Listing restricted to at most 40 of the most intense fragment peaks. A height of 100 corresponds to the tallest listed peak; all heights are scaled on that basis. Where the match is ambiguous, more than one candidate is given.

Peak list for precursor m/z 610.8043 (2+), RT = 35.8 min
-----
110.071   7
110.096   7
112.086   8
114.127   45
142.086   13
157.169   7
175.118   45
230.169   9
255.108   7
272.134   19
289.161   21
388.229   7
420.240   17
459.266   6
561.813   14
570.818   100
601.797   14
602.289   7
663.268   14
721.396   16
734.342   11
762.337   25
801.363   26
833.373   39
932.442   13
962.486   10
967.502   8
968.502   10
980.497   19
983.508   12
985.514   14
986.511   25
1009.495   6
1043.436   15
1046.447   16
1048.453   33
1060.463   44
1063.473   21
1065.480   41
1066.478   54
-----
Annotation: 175.118 y1 +R | 289.161 y2 +N | 388.229 y3 +V | 459.266 y4 +A | 801.363 y6 +Y[Phospho]V | 420.240 b1 +[TMTpro]-D | 663.268 b2 +Y[Phospho] | 762.337 b3 +V | 833.373 b4 +A | 932.442 b5 +V | 272.134 y2-NH3 | 734.342 a3 | 561.813 parent-H3PO4²⁺ | 601.797 parent-H2O²⁺ | 602.289 parent-NH3²⁺ | 112.086 imm(R-NH3)
Match: [TMTpro]-DY[Phospho]VAVNR, probability 99%
Mods: a TMTpro tag on the N-terminus and phosphorylation on Y2
Elemental formula: C44[13C]7H83N12[15N]2O18P
Matched intensity: 35%
Bond coverage: 6 of 6

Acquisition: The sample was prepared from Homo sapiens. Proteolytic enzyme: trypsin. The measurements used Orbitrap Exploris 480 as the mass spectrometer and HCD for fragmentation.